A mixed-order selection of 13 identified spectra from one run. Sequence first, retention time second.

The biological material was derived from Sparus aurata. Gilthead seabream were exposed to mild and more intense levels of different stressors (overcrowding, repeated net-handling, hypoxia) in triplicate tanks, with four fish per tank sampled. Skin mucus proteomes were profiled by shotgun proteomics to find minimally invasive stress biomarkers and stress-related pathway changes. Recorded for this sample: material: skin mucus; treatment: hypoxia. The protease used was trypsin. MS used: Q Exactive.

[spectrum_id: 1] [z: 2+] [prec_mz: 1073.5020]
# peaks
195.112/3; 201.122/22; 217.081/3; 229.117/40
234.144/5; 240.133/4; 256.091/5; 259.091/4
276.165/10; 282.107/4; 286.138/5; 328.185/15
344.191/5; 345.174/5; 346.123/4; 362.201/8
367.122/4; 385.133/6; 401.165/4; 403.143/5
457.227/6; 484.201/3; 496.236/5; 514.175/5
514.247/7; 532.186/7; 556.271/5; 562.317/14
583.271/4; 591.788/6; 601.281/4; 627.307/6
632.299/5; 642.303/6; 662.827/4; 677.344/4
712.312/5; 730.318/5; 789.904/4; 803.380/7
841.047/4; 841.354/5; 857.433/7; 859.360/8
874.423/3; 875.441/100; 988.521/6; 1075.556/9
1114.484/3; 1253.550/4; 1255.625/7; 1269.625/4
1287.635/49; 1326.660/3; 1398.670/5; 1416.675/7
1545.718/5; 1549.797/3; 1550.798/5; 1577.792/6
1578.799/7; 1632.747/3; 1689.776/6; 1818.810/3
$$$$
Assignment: DLVEGSEEPDSIPTDSIQSK (99%)
Ions assigned: 201.122 -> a2 | 217.081 -> internal SE | 229.117 -> b2 | 234.144 -> y2 | 259.091 -> internal EE | 286.138 -> internal VEG | 328.185 -> b3 | 344.191 -> y3-18 | 345.174 -> y3-17 | 346.123 -> internal SEE | 362.201 -> y3 | 401.165 -> internal PTDS | 403.143 -> internal EGSE | 457.227 -> b4 | 496.236 -> b5-18 | 514.247 -> b5 | 562.317 -> y5 | 583.271 -> b6-18 | 601.281 -> b6 | 642.303 -> internal PTDSIQ | 677.344 -> y6 | 712.312 -> b7-18 | 730.318 -> b7 | 841.354 -> b8-18 | 857.433 -> y8-18 | 859.360 -> b8 | 875.441 -> y8 | 988.521 -> y9 | 1075.556 -> y10 | 1253.550 -> b12-18 | 1269.625 -> y12-18 | 1287.635 -> y12 | 1398.670 -> y13-18 | 1416.675 -> y13 | 1545.718 -> y14 | 1632.747 -> y15 | 1689.776 -> y16 | 1818.810 -> y17
RT: 87.1 min

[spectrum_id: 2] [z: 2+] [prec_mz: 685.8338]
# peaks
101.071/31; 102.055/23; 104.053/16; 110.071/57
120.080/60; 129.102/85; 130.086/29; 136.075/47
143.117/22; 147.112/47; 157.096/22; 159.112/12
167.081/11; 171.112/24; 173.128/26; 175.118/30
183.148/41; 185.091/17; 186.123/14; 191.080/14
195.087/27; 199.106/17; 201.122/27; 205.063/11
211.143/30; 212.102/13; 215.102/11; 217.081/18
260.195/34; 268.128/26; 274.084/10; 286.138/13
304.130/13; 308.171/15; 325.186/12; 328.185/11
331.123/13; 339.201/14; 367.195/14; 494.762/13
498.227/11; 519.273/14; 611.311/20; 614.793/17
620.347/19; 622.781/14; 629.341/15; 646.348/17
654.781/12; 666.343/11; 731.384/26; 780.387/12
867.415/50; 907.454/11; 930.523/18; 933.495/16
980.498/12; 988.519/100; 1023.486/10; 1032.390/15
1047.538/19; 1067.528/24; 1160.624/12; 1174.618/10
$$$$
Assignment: VGM(+15.99)SISNFSGDIK (99%)
Ions assigned: 104.053 -> M immonium | 120.080 -> F immonium | 129.102 -> a2 | 130.086 -> y1-17 | 147.112 -> y1 | 157.096 -> b2 | 260.195 -> y2 | 286.138 -> internal GDI | 304.130 -> b3 | 519.273 -> y5 | 666.343 -> y6 | 780.387 -> y7 | 867.415 -> y8 | 980.498 -> y9 | 1067.528 -> y10
RT: 92.5 min

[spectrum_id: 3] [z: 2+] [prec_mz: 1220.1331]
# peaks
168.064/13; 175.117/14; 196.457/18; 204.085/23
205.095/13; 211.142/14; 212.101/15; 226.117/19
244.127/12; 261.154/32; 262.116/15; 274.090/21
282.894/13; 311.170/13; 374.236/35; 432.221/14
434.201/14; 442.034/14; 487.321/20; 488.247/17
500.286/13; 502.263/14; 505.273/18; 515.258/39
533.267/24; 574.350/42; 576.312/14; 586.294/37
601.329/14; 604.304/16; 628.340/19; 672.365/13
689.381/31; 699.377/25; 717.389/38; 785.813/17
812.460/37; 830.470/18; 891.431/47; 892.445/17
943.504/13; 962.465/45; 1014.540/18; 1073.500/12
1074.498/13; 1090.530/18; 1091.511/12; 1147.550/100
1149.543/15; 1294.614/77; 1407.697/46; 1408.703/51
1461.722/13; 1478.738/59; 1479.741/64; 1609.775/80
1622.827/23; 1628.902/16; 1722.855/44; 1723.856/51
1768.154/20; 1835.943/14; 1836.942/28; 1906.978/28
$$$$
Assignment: ATGFGVALLMALFGQASDDSLLNK (99%)
Ions assigned: 205.095 -> internal GF | 212.101 -> b3-18 | 244.127 -> y2-17 | 261.154 -> y2 | 262.116 -> internal GFG | 374.236 -> y3 | 434.201 -> b5 | 487.321 -> y4 | 505.273 -> a6 | 515.258 -> b6-18 | 533.267 -> b6 | 574.350 -> y5 | 576.312 -> a7 | 586.294 -> b7-18 | 604.304 -> b7 | 689.381 -> y6 | 699.377 -> b8-18 | 717.389 -> b8 | 812.460 -> b9-18 | 830.470 -> b9 | 891.431 -> y8 | 943.504 -> b10-18 | 962.465 -> y9 | 1014.540 -> b11-18 | 1073.500 -> y10-17 | 1074.498 -> y10-17 13C | 1090.530 -> y10 | 1147.550 -> y11 | 1294.614 -> y12 | 1407.697 -> y13 | 1408.703 -> y13 13C | 1461.722 -> y14-17 | 1478.738 -> y14 | 1479.741 -> y14 13C | 1609.775 -> y15 | 1722.855 -> y16 | 1723.856 -> y16 13C | 1835.943 -> y17 | 1836.942 -> y17 13C | 1906.978 -> y18
RT: 157.6 min

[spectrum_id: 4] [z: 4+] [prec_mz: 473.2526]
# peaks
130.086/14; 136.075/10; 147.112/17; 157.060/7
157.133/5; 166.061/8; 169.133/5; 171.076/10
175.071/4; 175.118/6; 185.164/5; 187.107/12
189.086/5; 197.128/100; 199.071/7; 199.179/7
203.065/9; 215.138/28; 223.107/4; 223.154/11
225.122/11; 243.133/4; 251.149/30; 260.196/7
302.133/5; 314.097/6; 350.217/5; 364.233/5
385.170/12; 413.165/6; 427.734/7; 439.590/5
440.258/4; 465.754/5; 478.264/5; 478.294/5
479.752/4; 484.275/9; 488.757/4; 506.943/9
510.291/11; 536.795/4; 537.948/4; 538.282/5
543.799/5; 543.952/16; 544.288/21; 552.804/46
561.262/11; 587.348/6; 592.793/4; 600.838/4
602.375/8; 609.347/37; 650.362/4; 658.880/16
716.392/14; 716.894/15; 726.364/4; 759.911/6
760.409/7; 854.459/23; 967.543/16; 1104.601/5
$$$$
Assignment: EIESDVIHLHDRWLK (99%)
Ions assigned: 130.086 -> y1-17 | 147.112 -> y1 | 175.071 -> internal SD-28 | 203.065 -> internal SD | 215.138 -> a2 | 223.154 -> internal IH-28 | 225.122 -> b2-18 | 243.133 -> b2 | 251.149 -> internal IH | 260.196 -> y2 | 302.133 -> internal SDV | 350.217 -> internal VIH | 364.233 -> internal IHL | 427.734 -> y6^2 | 439.590 -> y10^3 | 484.275 -> y7^2 | 506.943 -> y12^3 | 543.799 -> y8-18^2 | 544.288 -> y8-17^2 | 552.804 -> y8^2 | 600.838 -> y9-17^2 | 602.375 -> y4 | 609.347 -> y9^2 | 650.362 -> y10-17^2 | 658.880 -> y10^2 | 716.392 -> y11^2 | 716.894 -> y11^2 13C | 759.911 -> y12^2 | 760.409 -> y12^2 13C | 854.459 -> y6 | 967.543 -> y7 | 1104.601 -> y8
RT: 125.6 min

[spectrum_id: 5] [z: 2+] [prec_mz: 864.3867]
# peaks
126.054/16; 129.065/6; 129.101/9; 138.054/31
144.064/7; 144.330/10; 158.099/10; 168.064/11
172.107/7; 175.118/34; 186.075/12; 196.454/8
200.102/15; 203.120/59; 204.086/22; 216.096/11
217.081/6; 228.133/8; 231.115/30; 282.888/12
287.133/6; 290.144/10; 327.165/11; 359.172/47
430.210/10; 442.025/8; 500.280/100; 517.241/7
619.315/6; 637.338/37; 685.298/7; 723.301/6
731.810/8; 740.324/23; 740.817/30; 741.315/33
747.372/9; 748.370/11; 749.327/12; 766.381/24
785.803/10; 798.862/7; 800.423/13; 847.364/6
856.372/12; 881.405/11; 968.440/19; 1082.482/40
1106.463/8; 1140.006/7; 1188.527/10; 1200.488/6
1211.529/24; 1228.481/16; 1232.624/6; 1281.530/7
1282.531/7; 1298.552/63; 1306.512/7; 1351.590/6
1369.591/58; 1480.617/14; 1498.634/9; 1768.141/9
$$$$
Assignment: MVQASENSDEHPLDR (99%)
Ions assigned: 172.107 -> internal QA-28 | 175.118 -> y1 | 200.102 -> internal QA | 203.120 -> a2 | 217.081 -> internal SE | 228.133 -> internal VQ | 231.115 -> b2 | 287.133 -> internal QAS | 290.144 -> y2 | 359.172 -> b3 | 430.210 -> b4 | 500.280 -> y4 | 517.241 -> b5 | 637.338 -> y5 | 685.298 -> y12^2 | 740.324 -> y13-18^2 | 740.817 -> y13-17^2 | 741.315 -> y13-17^2 13C | 748.370 -> y6-18 | 749.327 -> y13^2 | 766.381 -> y6 | 798.862 -> y14^2 | 847.364 -> b8 | 881.405 -> y7 | 968.440 -> y8 | 1082.482 -> y9 | 1200.488 -> a11 | 1211.529 -> y10 | 1228.481 -> b11 | 1281.530 -> y11-17 | 1282.531 -> y11-17 13C | 1298.552 -> y11 | 1351.590 -> y12-18 | 1369.591 -> y12 | 1480.617 -> y13-17
RT: 25.8 min

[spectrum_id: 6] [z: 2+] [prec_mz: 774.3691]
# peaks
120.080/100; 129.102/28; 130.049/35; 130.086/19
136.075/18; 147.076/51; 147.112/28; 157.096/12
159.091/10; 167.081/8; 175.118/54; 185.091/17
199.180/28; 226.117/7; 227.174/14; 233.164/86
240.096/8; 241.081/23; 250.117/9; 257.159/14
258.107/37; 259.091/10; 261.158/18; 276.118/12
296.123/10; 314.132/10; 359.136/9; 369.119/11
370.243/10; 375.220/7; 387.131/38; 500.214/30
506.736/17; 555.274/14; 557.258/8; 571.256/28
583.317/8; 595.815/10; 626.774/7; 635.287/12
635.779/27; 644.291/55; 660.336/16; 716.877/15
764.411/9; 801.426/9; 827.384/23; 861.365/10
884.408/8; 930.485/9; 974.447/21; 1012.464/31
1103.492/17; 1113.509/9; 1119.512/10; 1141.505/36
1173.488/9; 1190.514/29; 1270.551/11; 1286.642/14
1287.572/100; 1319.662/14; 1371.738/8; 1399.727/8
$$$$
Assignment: FLPSELREDGQEQ (99%)
Ions assigned: 120.080 -> F immonium | 130.049 -> y1-17 | 147.076 -> y1 | 157.096 -> internal PS-28 | 167.081 -> internal PS-18 | 185.091 -> internal PS | 233.164 -> a2 | 258.107 -> y2-18 | 259.091 -> y2-17 | 261.158 -> b2 | 276.118 -> y2 | 296.123 -> internal PSE-18 | 314.132 -> internal PSE | 583.317 -> internal PSELR | 635.287 -> y11-18^2 | 635.779 -> y11-17^2 | 644.291 -> y11^2 | 861.365 -> y7 | 974.447 -> y8 | 1103.492 -> y9 | 1173.488 -> y10-17 | 1190.514 -> y10 | 1270.551 -> y11-17 | 1287.572 -> y11
RT: 67.3 min

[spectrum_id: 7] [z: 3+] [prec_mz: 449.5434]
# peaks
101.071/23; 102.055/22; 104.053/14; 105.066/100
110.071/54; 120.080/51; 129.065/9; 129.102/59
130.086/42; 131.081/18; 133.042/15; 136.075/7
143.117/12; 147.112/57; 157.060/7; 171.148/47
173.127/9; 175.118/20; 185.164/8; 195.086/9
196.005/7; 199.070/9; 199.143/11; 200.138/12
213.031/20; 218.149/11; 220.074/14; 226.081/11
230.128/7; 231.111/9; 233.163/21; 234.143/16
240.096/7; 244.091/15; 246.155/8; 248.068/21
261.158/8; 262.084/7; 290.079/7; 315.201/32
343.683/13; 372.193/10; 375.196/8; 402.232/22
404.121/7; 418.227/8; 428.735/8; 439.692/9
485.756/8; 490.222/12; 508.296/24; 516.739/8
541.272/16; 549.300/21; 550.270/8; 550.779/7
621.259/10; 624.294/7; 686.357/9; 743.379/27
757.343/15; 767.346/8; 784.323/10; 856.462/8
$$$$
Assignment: SC(+57.02)ENLGHFSPAK (99%)
Ions assigned: 102.055 -> E immonium | 110.071 -> H immonium | 120.080 -> F immonium | 129.102 -> y1-18 | 130.086 -> y1-17 | 133.042 -> C(cam) immonium | 147.112 -> y1 | 200.138 -> y2-18 | 218.149 -> y2 | 220.074 -> a2 | 248.068 -> b2 | 315.201 -> y3 | 343.683 -> y6^2 | 372.193 -> y7^2 | 402.232 -> y4 | 404.121 -> internal C(+57.02)EN | 428.735 -> y8^2 | 485.756 -> y9^2 | 541.272 -> y10-18^2 | 549.300 -> y5 | 686.357 -> y6 | 743.379 -> y7 | 856.462 -> y8
RT: 31.0 min

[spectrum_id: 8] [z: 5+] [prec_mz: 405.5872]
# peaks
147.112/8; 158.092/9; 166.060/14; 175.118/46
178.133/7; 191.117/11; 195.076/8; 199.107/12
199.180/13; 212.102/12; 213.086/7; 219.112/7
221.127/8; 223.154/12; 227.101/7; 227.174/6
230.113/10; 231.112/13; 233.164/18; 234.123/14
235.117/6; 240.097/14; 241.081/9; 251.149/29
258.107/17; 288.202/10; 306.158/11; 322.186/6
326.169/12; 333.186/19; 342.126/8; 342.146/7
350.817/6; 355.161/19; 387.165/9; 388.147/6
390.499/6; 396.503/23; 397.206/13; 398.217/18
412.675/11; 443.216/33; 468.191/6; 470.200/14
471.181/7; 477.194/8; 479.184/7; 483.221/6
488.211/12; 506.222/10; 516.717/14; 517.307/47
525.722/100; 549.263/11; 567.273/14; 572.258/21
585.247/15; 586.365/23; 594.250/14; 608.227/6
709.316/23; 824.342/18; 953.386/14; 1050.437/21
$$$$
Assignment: QEFTAFLHPEDHEHMR (99%)
Ions assigned: 158.092 -> y1-17 | 175.118 -> y1 | 191.117 -> internal AF-28 | 199.107 -> internal PE-28 | 219.112 -> internal AF | 223.154 -> internal LH-28 | 227.101 -> internal PE | 230.113 -> a2 | 235.117 -> internal HP | 240.097 -> b2-18 | 241.081 -> b2-17 | 251.149 -> internal LH | 258.107 -> b2 | 306.158 -> y2 | 342.126 -> internal PED | 350.817 -> y8^3 | 355.161 -> y5^2 | 387.165 -> b3-18 | 388.147 -> b3-17 | 396.503 -> y9^3 | 398.217 -> internal FLH | 412.675 -> y6^2 | 443.216 -> y3 | 468.191 -> y7-18^2 | 477.194 -> y7^2 | 479.184 -> internal HPED | 483.221 -> y11^3 | 488.211 -> b4-18 | 506.222 -> b4 | 516.717 -> y8-18^2 | 525.722 -> y8^2 | 572.258 -> y4 | 585.247 -> y9-18^2 | 594.250 -> y9^2 | 608.227 -> internal PEDHE | 709.316 -> y5 | 824.342 -> y6 | 953.386 -> y7 | 1050.437 -> y8
RT: 95.3 min

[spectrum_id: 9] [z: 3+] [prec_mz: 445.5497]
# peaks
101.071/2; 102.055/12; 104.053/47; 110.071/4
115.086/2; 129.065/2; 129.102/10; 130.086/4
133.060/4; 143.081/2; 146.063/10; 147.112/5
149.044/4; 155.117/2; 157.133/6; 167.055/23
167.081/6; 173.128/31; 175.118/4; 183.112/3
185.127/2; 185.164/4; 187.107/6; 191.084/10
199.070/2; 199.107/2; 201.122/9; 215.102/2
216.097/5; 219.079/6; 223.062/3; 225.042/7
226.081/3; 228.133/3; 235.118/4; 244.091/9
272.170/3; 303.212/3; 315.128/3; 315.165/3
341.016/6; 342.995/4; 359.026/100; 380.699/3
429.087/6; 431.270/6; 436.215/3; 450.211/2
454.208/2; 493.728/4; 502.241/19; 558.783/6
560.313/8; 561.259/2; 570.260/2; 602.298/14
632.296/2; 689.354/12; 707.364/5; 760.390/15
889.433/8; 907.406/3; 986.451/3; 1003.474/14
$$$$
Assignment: MSINEAEEQRK (99%)
Ions assigned: 101.071 -> Q immonium | 102.055 -> E immonium | 104.053 -> M immonium | 129.102 -> y1-18 | 130.086 -> y1-17 | 147.112 -> y1 | 191.084 -> a2 | 219.079 -> b2 | 303.212 -> y2 | 315.128 -> internal NEA | 315.165 -> internal SIN | 380.699 -> y6^2 | 431.270 -> y3 | 436.215 -> y7-18^2 | 493.728 -> y8-17^2 | 502.241 -> y8^2 | 558.783 -> y9^2 | 560.313 -> y4 | 602.298 -> y10^2 | 689.354 -> y5 | 760.390 -> y6 | 889.433 -> y7 | 986.451 -> y8-17 | 1003.474 -> y8
RT: 22.8 min

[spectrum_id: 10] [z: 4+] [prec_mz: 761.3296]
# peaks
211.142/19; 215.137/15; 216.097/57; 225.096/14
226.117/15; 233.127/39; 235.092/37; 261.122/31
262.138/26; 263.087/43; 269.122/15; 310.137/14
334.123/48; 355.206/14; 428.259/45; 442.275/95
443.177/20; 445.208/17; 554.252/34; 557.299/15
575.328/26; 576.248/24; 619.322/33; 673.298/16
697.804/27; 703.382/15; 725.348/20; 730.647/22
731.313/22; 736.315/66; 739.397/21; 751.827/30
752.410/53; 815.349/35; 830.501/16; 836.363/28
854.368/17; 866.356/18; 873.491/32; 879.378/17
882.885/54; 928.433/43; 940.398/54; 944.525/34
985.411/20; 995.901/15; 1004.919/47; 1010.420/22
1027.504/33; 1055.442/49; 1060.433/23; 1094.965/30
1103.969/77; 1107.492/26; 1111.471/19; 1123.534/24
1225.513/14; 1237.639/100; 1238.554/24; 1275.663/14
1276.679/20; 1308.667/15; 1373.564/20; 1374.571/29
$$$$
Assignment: MMALEPYPTEDGGQQATDSRGEYC(+57.02)HAK (99%)
Ions assigned: 235.092 -> a2 | 263.087 -> b2 | 334.123 -> b3 | 355.206 -> y3 | 443.177 -> internal PTED | 445.208 -> internal MALE | 554.252 -> y9^2 | 576.248 -> b5 | 673.298 -> b6 | 697.804 -> y12^2 | 736.315 -> y20^3 | 836.363 -> b7 | 854.368 -> y15^2 | 882.885 -> y16^2 | 940.398 -> y17^2 | 1004.919 -> y18^2 | 1055.442 -> y19^2 | 1094.965 -> y20-18^2 | 1103.969 -> y20^2 | 1107.492 -> y9 | 1225.513 -> y22-17^2 | 1374.571 -> b13-18
RT: 71.2 min

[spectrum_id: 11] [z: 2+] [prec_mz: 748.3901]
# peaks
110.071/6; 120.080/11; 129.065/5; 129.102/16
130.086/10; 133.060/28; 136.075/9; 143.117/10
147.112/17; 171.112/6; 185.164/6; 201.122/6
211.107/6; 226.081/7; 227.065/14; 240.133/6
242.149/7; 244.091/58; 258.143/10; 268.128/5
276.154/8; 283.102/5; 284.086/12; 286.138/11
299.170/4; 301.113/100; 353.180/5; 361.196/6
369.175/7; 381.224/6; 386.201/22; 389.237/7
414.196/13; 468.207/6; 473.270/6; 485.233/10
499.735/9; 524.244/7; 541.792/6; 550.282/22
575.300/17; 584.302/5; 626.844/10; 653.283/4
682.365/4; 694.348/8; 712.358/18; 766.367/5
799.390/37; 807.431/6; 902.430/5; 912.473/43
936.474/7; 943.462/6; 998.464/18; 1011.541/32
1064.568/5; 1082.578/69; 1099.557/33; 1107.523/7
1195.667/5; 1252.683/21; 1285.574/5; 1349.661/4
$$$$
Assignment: DQGIAVLSHGELEK (99%)
Ions assigned: 110.071 -> H immonium | 129.102 -> y1-18 | 130.086 -> y1-17 | 143.117 -> internal GI-28 | 147.112 -> y1 | 171.112 -> internal GI | 201.122 -> internal LS | 226.081 -> b2-18 | 227.065 -> b2-17 | 242.149 -> internal GIA | 244.091 -> b2 | 258.143 -> y2-18 | 276.154 -> y2 | 283.102 -> b3-18 | 284.086 -> b3-17 | 299.170 -> internal QGI | 301.113 -> b3 | 386.201 -> a4 | 389.237 -> y3 | 414.196 -> b4 | 468.207 -> b5-17 | 485.233 -> b5 | 541.792 -> y10^2 | 575.300 -> y5 | 584.302 -> b6 | 626.844 -> y12^2 | 682.365 -> y13-17^2 | 694.348 -> y6-18 | 712.358 -> y6 | 799.390 -> y7 | 912.473 -> y8 | 1011.541 -> y9 | 1064.568 -> y10-18 | 1082.578 -> y10 | 1195.667 -> y11 | 1252.683 -> y12 | 1349.661 -> b13
RT: 64.6 min

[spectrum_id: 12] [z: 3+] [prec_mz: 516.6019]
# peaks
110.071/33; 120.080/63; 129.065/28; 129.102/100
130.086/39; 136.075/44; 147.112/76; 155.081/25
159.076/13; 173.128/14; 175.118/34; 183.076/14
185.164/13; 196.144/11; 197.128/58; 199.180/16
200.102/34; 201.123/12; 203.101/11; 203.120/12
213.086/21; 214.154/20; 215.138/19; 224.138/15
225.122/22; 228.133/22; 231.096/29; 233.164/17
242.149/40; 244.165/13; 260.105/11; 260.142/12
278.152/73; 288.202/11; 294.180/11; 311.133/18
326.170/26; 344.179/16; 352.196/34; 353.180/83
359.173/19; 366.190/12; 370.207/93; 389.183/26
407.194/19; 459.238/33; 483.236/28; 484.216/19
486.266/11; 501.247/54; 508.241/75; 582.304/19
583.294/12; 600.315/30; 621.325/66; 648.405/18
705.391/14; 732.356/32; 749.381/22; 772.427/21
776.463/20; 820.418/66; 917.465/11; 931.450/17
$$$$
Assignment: QLQMVQAQLTEMK (99%)
Ions assigned: 129.102 -> y1-18 | 130.086 -> y1-17 | 147.112 -> y1 | 197.128 -> internal LT-18 | 200.102 -> internal QA | 203.101 -> internal TE-28 | 213.086 -> internal TE-18 | 214.154 -> a2 | 215.138 -> internal LT | 224.138 -> b2-18 | 225.122 -> b2-17 | 228.133 -> internal VQ | 231.096 -> internal TE | 242.149 -> b2 | 260.105 -> internal QM | 260.142 -> y2-18 | 278.152 -> y2 | 326.170 -> internal LTE-18 | 344.179 -> internal LTE | 352.196 -> b3-18 | 353.180 -> b3-17 | 359.173 -> internal QMV | 366.190 -> y6-18^2 | 370.207 -> b3 | 389.183 -> y3-18 | 407.194 -> y3 | 483.236 -> b4-18 | 484.216 -> b4-17 | 501.247 -> b4 | 508.241 -> y4 | 582.304 -> b5-18 | 583.294 -> b5-17 | 600.315 -> b5 | 621.325 -> y5 | 732.356 -> y6-17 | 749.381 -> y6 | 820.418 -> y7 | 931.450 -> y8-17
RT: 87.6 min

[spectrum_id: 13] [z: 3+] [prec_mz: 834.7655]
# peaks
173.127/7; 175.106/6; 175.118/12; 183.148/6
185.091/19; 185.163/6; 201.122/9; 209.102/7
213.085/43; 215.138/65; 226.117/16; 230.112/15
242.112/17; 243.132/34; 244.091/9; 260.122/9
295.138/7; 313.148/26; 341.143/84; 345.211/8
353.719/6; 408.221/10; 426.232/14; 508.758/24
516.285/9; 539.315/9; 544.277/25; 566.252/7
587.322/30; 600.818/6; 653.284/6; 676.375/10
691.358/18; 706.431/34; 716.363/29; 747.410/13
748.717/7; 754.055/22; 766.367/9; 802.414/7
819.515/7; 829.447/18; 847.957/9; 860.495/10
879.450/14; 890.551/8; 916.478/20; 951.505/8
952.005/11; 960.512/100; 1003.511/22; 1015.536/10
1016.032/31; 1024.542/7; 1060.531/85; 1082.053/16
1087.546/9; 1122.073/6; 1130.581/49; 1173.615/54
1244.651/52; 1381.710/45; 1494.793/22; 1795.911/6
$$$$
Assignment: LEPDQPQSIIHALGSSLEANLNR (90%)
Ions assigned: 173.127 -> internal SI-28 | 175.118 -> y1 | 185.091 -> internal PD-28 | 201.122 -> internal SI | 209.102 -> internal HA | 213.085 -> internal PD | 215.138 -> a2 | 226.117 -> internal QP | 243.132 -> b2 | 244.091 -> internal DQ | 295.138 -> internal PQS-18 | 313.148 -> internal PQS | 341.143 -> internal PDQ | 426.232 -> internal PQSI | 516.285 -> y4 | 539.315 -> internal PQSII | 566.252 -> internal PDQPQ | 587.322 -> y5 | 653.284 -> internal PDQPQS | 676.375 -> internal PQSIIH | 691.358 -> y13^2 | 716.363 -> y6 | 754.055 -> y21^3 | 829.447 -> y7 | 847.957 -> y16^2 | 916.478 -> y8 | 951.505 -> y18-18^2 | 952.005 -> y18-17^2 | 960.512 -> y18^2 | 1003.511 -> y9 | 1015.536 -> y19-18^2 | 1016.032 -> y19-17^2 | 1024.542 -> y19^2 | 1060.531 -> y10 | 1082.053 -> y20^2 | 1122.073 -> y21-17^2 | 1130.581 -> y21^2 | 1173.615 -> y11 | 1244.651 -> y12 | 1381.710 -> y13 | 1494.793 -> y14
RT: 142.9 min